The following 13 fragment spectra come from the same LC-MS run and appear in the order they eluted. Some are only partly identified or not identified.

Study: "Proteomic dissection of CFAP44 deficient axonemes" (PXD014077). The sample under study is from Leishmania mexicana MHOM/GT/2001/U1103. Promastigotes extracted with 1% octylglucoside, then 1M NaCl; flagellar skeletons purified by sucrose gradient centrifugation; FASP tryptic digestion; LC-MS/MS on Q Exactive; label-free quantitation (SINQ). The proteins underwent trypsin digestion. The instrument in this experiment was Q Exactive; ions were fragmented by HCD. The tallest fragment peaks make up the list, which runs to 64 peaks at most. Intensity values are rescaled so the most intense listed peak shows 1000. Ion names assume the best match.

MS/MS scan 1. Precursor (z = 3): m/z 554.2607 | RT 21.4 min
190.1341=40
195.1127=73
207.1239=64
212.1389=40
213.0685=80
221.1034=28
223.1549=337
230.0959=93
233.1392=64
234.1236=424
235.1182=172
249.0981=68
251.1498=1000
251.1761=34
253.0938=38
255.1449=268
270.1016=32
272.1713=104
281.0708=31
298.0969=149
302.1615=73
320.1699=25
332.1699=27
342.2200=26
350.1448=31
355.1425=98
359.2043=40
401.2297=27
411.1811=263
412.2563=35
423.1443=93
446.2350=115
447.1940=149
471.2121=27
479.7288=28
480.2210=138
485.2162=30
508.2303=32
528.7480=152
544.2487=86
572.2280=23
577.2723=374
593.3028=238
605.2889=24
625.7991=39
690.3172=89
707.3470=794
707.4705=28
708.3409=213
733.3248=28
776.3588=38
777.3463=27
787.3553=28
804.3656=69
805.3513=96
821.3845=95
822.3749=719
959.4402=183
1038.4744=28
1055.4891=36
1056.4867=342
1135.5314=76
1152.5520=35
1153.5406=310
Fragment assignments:
ion	m/z
y2	272.1713
y3	359.2043
y4	446.2350
y5	593.3028
y6	707.3470
y7	822.3749
y8	959.4402
y8^2	480.2210
y9	1056.4867
y9^2	528.7480
y10	1153.5406
y10^2	577.2723
y11^2	625.7991
b2	251.1498
b3	411.1811
b4	508.2303
b5	605.2889
y2-17	255.1449
y6-17	690.3172
y7-18	804.3656
y7-17	805.3513
y8-18^2	471.2121
y9-18	1038.4744
y10-18	1135.5314
b2-18	233.1392
b7-18	821.3845
a2	223.1549
PP internal	195.1127
PH-28 internal	207.1239
PH internal	235.1182
HN[Deamidated] internal	253.0938
HC[Carbamidomethyl]-28 internal	270.1016
HC[Carbamidomethyl] internal	298.0969
PPH internal	332.1699
PHN[Deamidated] internal	350.1448
C[Carbamidomethyl]PP internal	355.1425
PPPHN[Deamidated] internal	544.2487
Likeliest peptide: LHC[Carbamidomethyl]PPPHN[Deamidated]NFSSPR [probable]; else LHC[Carbamidomethyl]PPPHNN[Deamidated]FSSPR [outside chance]

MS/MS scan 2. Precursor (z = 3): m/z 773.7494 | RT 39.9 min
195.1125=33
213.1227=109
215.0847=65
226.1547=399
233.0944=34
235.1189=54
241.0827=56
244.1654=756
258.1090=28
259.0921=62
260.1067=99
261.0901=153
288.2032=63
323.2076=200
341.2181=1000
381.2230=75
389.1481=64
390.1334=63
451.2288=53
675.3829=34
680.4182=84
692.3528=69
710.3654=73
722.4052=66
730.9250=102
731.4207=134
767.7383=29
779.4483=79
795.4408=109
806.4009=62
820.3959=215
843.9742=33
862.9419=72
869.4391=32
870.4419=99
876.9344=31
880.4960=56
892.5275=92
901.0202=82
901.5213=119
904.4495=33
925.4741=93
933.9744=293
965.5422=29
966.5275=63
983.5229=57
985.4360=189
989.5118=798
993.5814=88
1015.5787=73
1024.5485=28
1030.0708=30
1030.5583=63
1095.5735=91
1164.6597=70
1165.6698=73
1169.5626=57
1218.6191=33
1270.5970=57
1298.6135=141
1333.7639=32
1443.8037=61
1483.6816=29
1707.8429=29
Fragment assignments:
ion	m/z
y2	244.1654
y3	341.2181
y16^2	901.0202
y17^2	965.5422
y18^2	1030.0708
y19^2	1095.5735
b3	260.1067
b4	389.1481
b9	985.4360
b11	1169.5626
b12	1298.6135
b14	1483.6816
b15^2	820.3959
b16^2	876.9344
b17^2	925.4741
b18^2	989.5118
y2-18	226.1547
y3-18	323.2076
y15-17^2	843.9742
y16-17^2	892.5275
precursor-17^3	767.7383
PP internal	195.1125
ME-28 internal	233.0944
EE-18 internal	241.0827
EQ internal	258.1090
EE internal	259.0921
ME internal	261.0901
MEE internal	390.1334
y16^2 M+1	901.5213
Likeliest peptide: GAMEEPVRDLAEQGRLPKPPK with an M+1 precursor [secure]

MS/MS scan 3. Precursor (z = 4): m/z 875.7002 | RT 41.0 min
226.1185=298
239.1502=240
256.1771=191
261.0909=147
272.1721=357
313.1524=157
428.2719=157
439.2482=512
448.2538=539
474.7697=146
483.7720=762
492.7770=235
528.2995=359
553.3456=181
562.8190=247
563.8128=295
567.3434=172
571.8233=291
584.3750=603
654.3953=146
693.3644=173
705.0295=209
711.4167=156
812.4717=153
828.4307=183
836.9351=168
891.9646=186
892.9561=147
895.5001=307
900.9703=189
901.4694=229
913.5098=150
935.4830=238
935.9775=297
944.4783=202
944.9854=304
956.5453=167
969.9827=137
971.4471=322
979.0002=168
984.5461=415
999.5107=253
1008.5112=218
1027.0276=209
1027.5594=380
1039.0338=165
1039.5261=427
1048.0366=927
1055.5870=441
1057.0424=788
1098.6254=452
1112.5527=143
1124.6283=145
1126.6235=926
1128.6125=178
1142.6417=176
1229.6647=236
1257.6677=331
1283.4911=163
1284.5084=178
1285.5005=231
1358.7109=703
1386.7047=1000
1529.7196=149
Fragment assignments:
ion	m/z
y2	272.1721
y3	428.2719
y4	584.3750
y10	1142.6417
y10^2	571.8233
y13^2	693.3644
y16^2	836.9351
y18^2	900.9703
y19^2	944.4783
y21^2	1008.5112
y22^2	1057.0424
y22^3	705.0295
b2	256.1771
b5	553.3456
b6	654.3953
b7	711.4167
b8	812.4717
b9	913.5098
b10	984.5461
b10^2	492.7770
b11	1055.5870
b11^2	528.2995
b12	1126.6235
b12^2	563.8128
b13	1257.6677
b14	1386.7047
y4-17	567.3434
y10-18	1124.6283
y10-18^2	562.8190
y16-17^2	828.4307
y18-18^2	891.9646
y19-18^2	935.4830
y19-17^2	935.9775
y21-18^2	999.5107
y22-18^2	1048.0366
b2-17	239.1502
b9-18	895.5001
b9-18^2	448.2538
b10-18^2	483.7720
b25-18^2	1112.5527
a12	1098.6254
a13	1229.6647
a14	1358.7109
PGA internal	226.1185
ME internal	261.0909
PGAS internal	313.1524
y18^2 M+1	901.4694
y19^2 M+1	944.9854
Likeliest peptide: VRPTVTGTTAAAMEPGASGASSLGADSLTAADRRPR with an M+1 precursor [secure]

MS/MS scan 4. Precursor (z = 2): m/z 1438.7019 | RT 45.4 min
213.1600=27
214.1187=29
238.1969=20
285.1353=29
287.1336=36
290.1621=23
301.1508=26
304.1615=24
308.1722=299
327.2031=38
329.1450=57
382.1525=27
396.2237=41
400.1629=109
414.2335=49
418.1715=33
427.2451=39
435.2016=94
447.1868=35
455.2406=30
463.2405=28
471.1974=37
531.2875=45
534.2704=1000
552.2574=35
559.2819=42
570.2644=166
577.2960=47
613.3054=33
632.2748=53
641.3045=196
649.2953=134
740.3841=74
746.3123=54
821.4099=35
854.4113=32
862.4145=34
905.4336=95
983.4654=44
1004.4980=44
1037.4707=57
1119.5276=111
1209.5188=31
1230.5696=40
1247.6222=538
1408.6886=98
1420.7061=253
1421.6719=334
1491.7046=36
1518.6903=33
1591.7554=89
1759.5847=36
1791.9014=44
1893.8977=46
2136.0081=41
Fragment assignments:
ion	m/z
y3	463.2405
y6	821.4099
y8	1037.4707
y10	1247.6222
y13	1591.7554
y15	1791.9014
y18	2136.0081
b3	308.1722
b4	455.2406
b5	570.2644
b6	641.3045
b7	740.3841
b8	854.4113
b9	983.4654
b3-18	290.1621
b5-18	552.2574
a4	427.2451
a6	613.3054
HFD internal	400.1629
AHFD internal	471.1974
Likeliest peptide: VAHFDAVNETTVTQDPISEQMVC[Carbamidomethyl]RK with an M+1 precursor [secure]

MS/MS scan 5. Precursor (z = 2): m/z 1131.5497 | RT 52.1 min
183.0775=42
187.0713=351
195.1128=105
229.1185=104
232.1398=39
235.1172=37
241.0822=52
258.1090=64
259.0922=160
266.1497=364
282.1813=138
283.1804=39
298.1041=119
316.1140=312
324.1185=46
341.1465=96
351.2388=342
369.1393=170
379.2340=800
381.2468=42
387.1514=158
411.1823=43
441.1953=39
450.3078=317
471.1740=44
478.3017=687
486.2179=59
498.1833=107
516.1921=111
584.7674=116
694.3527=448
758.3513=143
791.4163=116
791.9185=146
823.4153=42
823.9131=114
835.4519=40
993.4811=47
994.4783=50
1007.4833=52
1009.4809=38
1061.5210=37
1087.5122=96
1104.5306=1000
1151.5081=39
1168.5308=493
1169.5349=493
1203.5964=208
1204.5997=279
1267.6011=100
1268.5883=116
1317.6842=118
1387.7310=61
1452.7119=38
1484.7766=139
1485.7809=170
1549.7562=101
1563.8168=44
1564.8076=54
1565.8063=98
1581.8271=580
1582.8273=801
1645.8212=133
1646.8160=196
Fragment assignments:
ion	m/z
y6	758.3513
y10	1168.5308
y10^2	584.7674
y11	1267.6011
y15	1645.8212
y15^2	823.4153
b3	258.1090
b4	387.1514
b5	516.1921
b10	993.4811
y6-64	694.3527
y9-64	1007.4833
y10-64	1104.5306
y10-17	1151.5081
y11-64	1203.5964
y13-64	1387.7310
y14-64	1484.7766
y15-64	1581.8271
y15-64^2	791.4163
b2-18	183.0775
b4-18	369.1393
b5-18	498.1833
y15-64^2 M+1	791.9185
y15^2 M+1	823.9131
b10 M+1	994.4783
y10 M+1	1169.5349
y11-64 M+1	1204.5997
y14-64 M+1	1485.7809
y15-64 M+1	1582.8273
y15 M+1	1646.8160
Likeliest peptide: EAGEEVPPAIVPPTDAYTTM[Oxidation]R with an M+2 precursor [probable]

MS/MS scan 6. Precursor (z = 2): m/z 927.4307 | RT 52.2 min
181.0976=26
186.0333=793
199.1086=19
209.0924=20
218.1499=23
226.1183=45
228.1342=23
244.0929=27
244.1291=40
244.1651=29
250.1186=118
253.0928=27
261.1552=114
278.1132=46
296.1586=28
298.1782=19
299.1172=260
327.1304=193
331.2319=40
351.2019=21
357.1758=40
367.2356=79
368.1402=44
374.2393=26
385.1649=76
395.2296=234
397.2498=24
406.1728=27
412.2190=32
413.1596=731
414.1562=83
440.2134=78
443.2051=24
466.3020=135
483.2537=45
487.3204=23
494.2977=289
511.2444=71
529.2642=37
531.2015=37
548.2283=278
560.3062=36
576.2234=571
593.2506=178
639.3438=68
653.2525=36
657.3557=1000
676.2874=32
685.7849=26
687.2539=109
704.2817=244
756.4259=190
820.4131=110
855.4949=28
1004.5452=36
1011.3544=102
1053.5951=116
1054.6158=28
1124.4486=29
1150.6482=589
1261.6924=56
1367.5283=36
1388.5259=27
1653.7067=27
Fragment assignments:
ion	m/z
y2	261.1552
y3	374.2393
y4	487.3204
b2	253.0928
b6	653.2525
b9	1011.3544
b10	1124.4486
b12	1367.5283
y2-17	244.1291
Likeliest peptide: HN[Deamidated]GDLDDDQLQDLINK [favoured]

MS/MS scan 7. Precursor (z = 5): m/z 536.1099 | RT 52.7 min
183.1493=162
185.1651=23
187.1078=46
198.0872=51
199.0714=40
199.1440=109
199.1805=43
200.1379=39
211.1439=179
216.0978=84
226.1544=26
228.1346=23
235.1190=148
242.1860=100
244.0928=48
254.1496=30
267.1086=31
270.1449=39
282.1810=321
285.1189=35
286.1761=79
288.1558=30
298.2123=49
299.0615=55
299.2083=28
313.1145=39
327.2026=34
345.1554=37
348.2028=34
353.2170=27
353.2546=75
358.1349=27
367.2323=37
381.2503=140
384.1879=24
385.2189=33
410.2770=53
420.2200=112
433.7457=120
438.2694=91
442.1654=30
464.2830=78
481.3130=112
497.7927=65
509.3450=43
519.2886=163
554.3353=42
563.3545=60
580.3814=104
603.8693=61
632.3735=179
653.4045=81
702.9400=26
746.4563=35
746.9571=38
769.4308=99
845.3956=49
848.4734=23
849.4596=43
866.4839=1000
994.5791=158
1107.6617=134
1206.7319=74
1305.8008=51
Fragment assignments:
ion	m/z
y4	420.2200
y5	519.2886
y6	632.3735
y7	769.4308
y7^2	385.2189
y8	866.4839
y8^2	433.7457
y9	994.5791
y9^2	497.7927
y10	1107.6617
y10^2	554.3353
y11	1206.7319
y11^2	603.8693
y12	1305.8008
y12^2	653.4045
y13^2	702.9400
y14^2	746.4563
b2	200.1379
b4	410.2770
b5	481.3130
b6	580.3814
y8-18	848.4734
y8-17	849.4596
b5-17	464.2830
b6-17	563.3545
b6-17^2	282.1810
PL-28 internal	183.1493
SV internal	187.1078
NT-18 internal	198.0872
VV internal	199.1440
PL internal	211.1439
NT internal	216.0978
KP internal	226.1544
PH internal	235.1190
LK internal	242.1860
N[Deamidated]GA internal	244.0928
TSV-18 internal	270.1449
SVV internal	286.1761
TSV internal	288.1558
VVV internal	298.2123
PHL internal	348.2028
N[Deamidated]GAN internal	358.1349
PLAV internal	381.2503
y14^2 M+1	746.9571
Likeliest peptide: AKPLAVFN[Deamidated]GANTSVVVLKPHLVSTGR [favoured]; else AKPLAVFNGAN[Deamidated]TSVVVLKPHLVSTGR [outside chance]

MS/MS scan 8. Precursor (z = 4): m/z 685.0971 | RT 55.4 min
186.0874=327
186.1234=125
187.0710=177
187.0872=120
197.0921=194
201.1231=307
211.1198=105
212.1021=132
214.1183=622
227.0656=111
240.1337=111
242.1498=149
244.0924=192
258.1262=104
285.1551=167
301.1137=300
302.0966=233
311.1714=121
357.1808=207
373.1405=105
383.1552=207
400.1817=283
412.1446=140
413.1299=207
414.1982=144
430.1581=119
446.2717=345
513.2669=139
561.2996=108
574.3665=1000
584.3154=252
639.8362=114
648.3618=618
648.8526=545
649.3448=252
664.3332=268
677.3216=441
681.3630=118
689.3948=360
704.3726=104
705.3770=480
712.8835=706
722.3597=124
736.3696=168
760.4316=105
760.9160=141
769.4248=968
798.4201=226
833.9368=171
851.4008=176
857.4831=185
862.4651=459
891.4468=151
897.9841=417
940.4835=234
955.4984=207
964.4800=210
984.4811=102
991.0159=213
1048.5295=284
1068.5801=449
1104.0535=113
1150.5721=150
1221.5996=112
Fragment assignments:
ion	m/z
y5	574.3665
y6	689.3948
y7	760.4316
y8	857.4831
y10	1068.5801
y12^2	648.3618
y13^2	712.8835
y14^2	769.4248
y15^2	862.4651
y16^2	897.9841
y17^2	955.4984
y18^2	991.0159
y19^2	1048.5295
b2	214.1183
b3	285.1551
b4	400.1817
b5	513.2669
y13-17^2	704.3726
y14-17^2	760.9160
y20-17^2	1104.0535
b2-17	197.0921
b4-17	383.1552
a2	186.1234
NA internal	186.0874
AD internal	187.0710
SL internal	201.1231
PN internal	212.1021
IQ internal	242.1498
QD internal	244.0924
NAD internal	301.1137
DAD internal	302.0966
NADI internal	414.1982
QDAD internal	430.1581
Likeliest peptide: VNADIQDADAWLEARPNPADSLARK with an M+1 precursor [probable]

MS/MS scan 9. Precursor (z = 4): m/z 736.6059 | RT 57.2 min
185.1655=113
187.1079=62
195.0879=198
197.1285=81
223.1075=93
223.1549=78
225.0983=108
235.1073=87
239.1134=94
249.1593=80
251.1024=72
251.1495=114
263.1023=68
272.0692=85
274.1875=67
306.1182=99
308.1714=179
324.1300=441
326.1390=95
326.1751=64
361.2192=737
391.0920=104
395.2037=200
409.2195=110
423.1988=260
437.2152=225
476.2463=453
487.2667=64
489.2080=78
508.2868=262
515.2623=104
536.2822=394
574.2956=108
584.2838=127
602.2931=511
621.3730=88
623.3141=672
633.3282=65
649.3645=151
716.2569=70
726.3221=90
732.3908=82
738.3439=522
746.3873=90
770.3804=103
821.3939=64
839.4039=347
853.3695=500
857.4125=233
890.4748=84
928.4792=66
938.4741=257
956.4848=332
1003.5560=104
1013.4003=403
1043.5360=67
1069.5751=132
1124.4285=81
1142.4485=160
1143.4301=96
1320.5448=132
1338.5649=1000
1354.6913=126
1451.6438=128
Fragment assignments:
ion	m/z
y2	274.1875
y3	361.2192
y4	476.2463
y5	623.3141
y6	738.3439
y7	853.3695
y8	1013.4003
y9	1142.4485
y11	1338.5649
y12	1451.6438
y12^2	726.3221
b4	515.2623
b5	602.2931
b7	770.3804
b8	857.4125
b9	956.4848
b10	1069.5751
b13	1354.6913
b14^2	746.3873
y9-18	1124.4285
y11-18	1320.5448
b5-18	584.2838
b8-18	839.4039
b9-18	938.4741
a2	249.1593
a4	487.2667
a5	574.2956
SV internal	187.1079
GH internal	195.0879
PV internal	197.1285
HL-28 internal	223.1549
HS internal	225.0983
DF-28 internal	235.1073
TH internal	239.1134
HL internal	251.1495
DF internal	263.1023
EGH-18 internal	306.1182
GHL internal	308.1714
EGH internal	324.1300
C[Carbamidomethyl]DD internal	391.0920
THSP internal	423.1988
EGHL internal	437.2152
YTHS internal	489.2080
PVEC[Carbamidomethyl]DD internal	716.2569
Likeliest peptide: LYTHSPASVLVEGHLPVEC[Carbamidomethyl]DDFDSVR with an M+1 precursor [secure]

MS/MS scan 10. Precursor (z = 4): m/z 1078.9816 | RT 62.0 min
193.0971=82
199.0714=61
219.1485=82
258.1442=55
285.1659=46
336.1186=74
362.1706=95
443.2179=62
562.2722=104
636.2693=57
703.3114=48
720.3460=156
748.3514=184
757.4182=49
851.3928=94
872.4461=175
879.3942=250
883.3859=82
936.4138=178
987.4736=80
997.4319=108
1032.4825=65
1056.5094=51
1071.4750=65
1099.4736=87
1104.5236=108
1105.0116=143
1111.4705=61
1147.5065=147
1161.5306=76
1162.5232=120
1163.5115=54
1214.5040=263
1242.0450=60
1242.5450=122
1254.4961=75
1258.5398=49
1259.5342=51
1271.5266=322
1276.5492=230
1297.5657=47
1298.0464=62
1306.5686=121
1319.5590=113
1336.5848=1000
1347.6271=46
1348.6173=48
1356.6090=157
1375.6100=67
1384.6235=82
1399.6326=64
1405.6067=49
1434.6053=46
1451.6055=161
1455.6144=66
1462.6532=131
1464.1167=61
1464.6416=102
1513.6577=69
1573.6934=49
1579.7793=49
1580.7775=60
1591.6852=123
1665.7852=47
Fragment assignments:
ion	m/z
y3	443.2179
y6	883.3859
y7	997.4319
y8	1111.4705
y11	1336.5848
y12	1451.6055
y19^2	1104.5236
y21^2	1242.0450
y22^2	1306.5686
y24^2	1399.6326
y28^3	1071.4750
b2	285.1659
b4	562.2722
b5	748.3514
b6	879.3942
b7	936.4138
b8	1099.4736
b9	1214.5040
b10	1271.5266
b10^2	636.2693
b11	1384.6235
b12	1513.6577
y11-17	1319.5590
y22-18^2	1297.5657
y22-17^2	1298.0464
y25-17^2	1455.6144
b10-17	1254.4961
b21-18^2	1242.5450
b28-18^2	1591.6852
a6	851.3928
a11	1356.6090
GYD internal	336.1186
Likeliest peptide: QRYNWMGYDGIESVEC[Carbamidomethyl]DTALLRSDN[Deamidated]GPANNYNYMHR with an M+2 precursor [probable]

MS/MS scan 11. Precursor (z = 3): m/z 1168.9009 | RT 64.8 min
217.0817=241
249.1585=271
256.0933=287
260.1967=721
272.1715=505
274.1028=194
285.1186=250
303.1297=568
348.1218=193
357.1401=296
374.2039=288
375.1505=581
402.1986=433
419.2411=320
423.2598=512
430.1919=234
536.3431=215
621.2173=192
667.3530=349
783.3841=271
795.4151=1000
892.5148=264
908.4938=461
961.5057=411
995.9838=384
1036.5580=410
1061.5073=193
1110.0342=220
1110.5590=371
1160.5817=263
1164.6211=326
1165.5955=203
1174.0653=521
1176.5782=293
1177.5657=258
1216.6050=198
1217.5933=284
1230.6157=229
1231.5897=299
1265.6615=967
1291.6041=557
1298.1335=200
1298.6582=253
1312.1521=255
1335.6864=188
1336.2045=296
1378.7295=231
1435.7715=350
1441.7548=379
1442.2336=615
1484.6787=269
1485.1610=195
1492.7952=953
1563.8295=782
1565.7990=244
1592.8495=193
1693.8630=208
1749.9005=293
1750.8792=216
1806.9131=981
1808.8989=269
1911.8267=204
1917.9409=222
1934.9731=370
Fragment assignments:
ion	m/z
y2	260.1967
y3	423.2598
y4	536.3431
y7	892.5148
y12	1492.7952
y23^2	1335.6864
b3	274.1028
b4	375.1505
b6	621.2173
b18	1911.8267
b3-18	256.0933
b4-18	357.1401
DTM internal	348.1218
Likeliest peptide: ASDTMDPDAATHAQRLDDVSRELDEVQLYLK with an M+2 precursor [probable]

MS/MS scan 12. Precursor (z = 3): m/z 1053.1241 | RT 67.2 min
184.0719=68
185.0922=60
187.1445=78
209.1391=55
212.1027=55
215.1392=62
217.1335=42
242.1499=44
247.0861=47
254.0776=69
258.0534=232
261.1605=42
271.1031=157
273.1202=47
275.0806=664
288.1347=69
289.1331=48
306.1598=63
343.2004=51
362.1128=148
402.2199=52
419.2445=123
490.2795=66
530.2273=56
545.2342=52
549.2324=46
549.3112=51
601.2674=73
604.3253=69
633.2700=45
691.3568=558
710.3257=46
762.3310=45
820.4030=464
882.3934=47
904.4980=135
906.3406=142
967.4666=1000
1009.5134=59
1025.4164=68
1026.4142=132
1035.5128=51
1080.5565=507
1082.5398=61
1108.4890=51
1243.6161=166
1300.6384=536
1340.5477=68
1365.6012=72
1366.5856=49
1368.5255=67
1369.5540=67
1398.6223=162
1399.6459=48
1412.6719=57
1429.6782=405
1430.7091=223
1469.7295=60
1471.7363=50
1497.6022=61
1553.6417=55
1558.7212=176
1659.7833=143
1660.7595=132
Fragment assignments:
ion	m/z
y2	306.1598
y3	419.2445
y4	490.2795
y5	604.3253
y6	691.3568
y7	820.4030
y8	967.4666
y9	1080.5565
y10	1243.6161
y11	1300.6384
y12	1429.6782
y13	1558.7212
y14	1659.7833
b2	275.0806
b3	362.1128
b7	906.3406
b11	1368.5255
y2-17	289.1331
y3-17	402.2199
b2-17	258.0534
a2	247.0861
a11	1340.5477
SP internal	185.0922
LF internal	261.1605
SNA internal	273.1202
PC[Carbamidomethyl]MR internal	545.2342
Likeliest peptide: NC[Carbamidomethyl]SPC[Carbamidomethyl]MRFPSMQTEEGYLFESNAIMR with an M+2 precursor [probable]

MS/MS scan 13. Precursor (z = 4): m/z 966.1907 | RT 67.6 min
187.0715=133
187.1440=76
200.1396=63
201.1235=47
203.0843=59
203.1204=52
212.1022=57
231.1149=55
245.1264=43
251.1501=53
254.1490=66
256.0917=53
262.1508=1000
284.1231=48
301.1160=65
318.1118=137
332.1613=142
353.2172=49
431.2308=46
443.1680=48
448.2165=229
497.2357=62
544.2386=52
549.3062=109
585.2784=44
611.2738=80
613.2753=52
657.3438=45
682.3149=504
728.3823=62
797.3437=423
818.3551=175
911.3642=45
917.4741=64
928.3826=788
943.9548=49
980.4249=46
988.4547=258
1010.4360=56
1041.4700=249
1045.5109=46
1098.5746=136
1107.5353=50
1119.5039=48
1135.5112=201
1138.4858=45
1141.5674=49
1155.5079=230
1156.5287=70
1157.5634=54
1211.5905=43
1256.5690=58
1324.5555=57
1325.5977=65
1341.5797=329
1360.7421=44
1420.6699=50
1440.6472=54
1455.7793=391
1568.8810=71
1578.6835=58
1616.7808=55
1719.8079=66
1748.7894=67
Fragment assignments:
ion	m/z
y2	262.1508
y4	448.2165
y5	611.2738
y6	682.3149
y7	797.3437
y8	928.3826
y9	1041.4700
y10	1155.5079
y12	1341.5797
y13	1440.6472
b2	203.0843
b3	318.1118
b9	988.4547
b10	1135.5112
y2-17	245.1264
y8-17	911.3642
y10-17	1138.4858
y12-17	1324.5555
y33-17^2	1719.8079
b19-17^2	980.4249
AD internal	187.0715
TV internal	201.1235
GEN internal	301.1160
PC[Carbamidomethyl]GQ internal	443.1680
PC[Carbamidomethyl]GQGI internal	613.2753
Likeliest peptide: MADSANEIRFPC[Carbamidomethyl]GQGIAGTVAESGVGENIMDAYADSR with an M+2 precursor [uncertain]; else MADSANEIRFPC[Carbamidomethyl]GQ[Deamidated]GIAGTVAESGVGENIMDAYADSR with an M+1 precursor [outside chance]